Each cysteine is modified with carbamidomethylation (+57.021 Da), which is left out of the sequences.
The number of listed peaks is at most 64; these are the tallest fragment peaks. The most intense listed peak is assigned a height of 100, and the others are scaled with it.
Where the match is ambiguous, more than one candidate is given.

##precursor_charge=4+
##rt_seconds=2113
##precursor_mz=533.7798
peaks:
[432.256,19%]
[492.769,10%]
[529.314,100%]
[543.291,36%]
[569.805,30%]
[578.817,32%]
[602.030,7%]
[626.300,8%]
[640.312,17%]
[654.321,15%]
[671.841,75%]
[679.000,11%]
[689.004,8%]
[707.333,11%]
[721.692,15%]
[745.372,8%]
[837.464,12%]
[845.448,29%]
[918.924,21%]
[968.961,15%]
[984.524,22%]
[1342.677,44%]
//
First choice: STHLRELFTAADFNPVSAR
Certainty: highly likely, 90%
Other possibilities: none found
Modified residues: none | Calculated mass: 2131.0811 Da | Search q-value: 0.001 | Order not fixed by the main ion series: S1-L7, A11-D12, V16-R19
Peak annotations:
432.256  y4
492.769  b8(2+)
529.314  y5
543.291  b9(2+)
569.805  b10-H2O(2+)
578.817  b10(2+)
671.841  b12(2+)
707.333  b6-NH3
745.372  b13(2+)
837.464  b7
984.524  b8
1342.677  b12

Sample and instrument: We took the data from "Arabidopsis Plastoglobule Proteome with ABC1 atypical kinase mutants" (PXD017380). Sample from Arabidopsis thaliana. Sample details: strain: Col-0; time: 2.5 weeks growth; medium: soil, 16 hour photoperiod. The peptides come from proteins digested with trypsin. Recorded on Q Exactive.